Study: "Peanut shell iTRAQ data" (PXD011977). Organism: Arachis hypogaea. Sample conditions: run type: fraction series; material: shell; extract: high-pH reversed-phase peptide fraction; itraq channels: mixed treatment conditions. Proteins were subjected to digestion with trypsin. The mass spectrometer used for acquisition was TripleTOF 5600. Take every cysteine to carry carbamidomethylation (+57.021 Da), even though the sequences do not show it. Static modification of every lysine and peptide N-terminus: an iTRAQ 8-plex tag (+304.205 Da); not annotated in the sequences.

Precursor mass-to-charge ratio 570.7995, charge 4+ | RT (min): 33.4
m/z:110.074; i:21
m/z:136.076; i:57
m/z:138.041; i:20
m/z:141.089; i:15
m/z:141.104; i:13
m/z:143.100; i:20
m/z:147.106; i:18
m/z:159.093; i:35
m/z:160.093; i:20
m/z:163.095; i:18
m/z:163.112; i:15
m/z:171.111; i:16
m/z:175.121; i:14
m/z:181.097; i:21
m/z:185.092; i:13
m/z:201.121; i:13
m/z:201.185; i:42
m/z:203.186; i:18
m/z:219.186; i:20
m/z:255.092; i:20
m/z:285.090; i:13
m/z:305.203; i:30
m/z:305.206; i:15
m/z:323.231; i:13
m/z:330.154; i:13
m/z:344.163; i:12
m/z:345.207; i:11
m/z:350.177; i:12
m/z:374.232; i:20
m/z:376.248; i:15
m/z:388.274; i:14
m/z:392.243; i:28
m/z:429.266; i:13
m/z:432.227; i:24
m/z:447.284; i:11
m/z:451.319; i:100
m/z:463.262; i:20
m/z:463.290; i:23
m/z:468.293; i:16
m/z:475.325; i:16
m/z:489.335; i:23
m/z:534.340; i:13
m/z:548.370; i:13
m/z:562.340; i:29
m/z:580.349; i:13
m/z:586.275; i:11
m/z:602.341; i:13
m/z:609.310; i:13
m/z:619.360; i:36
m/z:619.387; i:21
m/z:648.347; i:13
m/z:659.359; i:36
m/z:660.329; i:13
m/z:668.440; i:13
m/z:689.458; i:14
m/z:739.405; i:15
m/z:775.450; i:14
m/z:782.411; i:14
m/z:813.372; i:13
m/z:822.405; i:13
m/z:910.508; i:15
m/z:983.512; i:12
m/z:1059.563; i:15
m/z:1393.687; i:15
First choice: SAVGYQPTLATDLGGLQER [95%]
Mods: only the fixed ones
Monoisotopic mass: 2279.2064 Da
Bonds covered: 8 of 18
Measured neutral mass: 2279.169 Da
Termini: one end was not made by the enzyme
Order not shown by the fragments: S1-A2, V3-G4, Y5-Q6, P7-L9, A10-L13, G15-L16, Q17-E18
Fragment matches:
Imm-Y	136.076
y1	175.121
y3	432.227
b2	463.290
y5	602.341
b4	619.387
y6	659.359
b6	910.508
y10	1059.563